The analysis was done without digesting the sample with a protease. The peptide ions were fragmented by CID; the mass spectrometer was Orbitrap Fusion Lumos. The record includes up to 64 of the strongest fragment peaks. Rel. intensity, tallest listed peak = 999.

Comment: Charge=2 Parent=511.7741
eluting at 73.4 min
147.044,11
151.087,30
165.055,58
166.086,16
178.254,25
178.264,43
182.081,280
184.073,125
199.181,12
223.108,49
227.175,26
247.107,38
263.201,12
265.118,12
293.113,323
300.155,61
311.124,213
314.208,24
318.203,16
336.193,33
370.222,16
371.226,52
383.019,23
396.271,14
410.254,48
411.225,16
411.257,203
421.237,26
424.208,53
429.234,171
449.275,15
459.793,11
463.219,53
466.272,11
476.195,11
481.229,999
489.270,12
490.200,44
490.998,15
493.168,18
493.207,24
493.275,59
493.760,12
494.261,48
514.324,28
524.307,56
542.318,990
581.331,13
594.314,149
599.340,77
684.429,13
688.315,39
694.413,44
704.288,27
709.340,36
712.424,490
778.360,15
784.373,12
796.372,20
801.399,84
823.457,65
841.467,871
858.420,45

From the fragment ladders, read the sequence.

Precursor m/z = 511.7741, charge = 2+, neutral mass = 1021.534 Da.

y ladder, read from the C-terminal end, beginning with water plus a proton (19.018):
y1 182.081: +163.063 = Y
y2 311.124: +129.043 = E
y3 424.208: +113.084 = L/I
y4 481.229: +57.021 = G
y5 594.314: +113.085 = L/I
y6 709.340: +115.026 = D
y7 796.372: +87.032 = S
The last y ion falls 226.17 short of MH+, which corresponds to tentatively L/I + L/I

b series, read from the N-terminus, beginning at a proton (1.007):
b2 227.175: +226.168 = tentatively L/I + L/I
b3 314.208: +87.033 = S
b4 429.234: +115.026 = D
b5 542.318: +113.084 = L/I
b6 599.340: +57.022 = G
b7 712.424: +113.084 = L/I
b8 841.467: +129.043 = E
Delta (MH+ - H2O - last b): 163.06 = Y

These steps get as far as [226.168]SDLGLEY, leaving the gaps open. Each L may be isoleucine.

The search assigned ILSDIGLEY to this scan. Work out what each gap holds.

IL weighs 226.168, for the gap of 226.168.
The peptide's calculated mass is 1021.533 Da.

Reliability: high, 99%
Peak assignments: y1 +Y (182.081), y2 +E (311.124), y3 +L (424.208), y4 +G (481.229), y5 +I (594.314), y6 +D (709.340), y7 +S (796.372), b2 +IL (227.175), b3 +S (314.208), b4 +D (429.234), b5 +I (542.318), b6 +G (599.340), b7 +L (712.424), b8 +E (841.467), y2-H2O (293.113), y4-H2O (463.219), y7-H2O (778.360), b4-H2O (411.225), b5-H2O (524.307), b6-H2O (581.331), b7-H2O (694.413), b8-H2O (823.457), a2 (199.181), a5 (514.324), a7 (684.429), int(GLE) (300.155)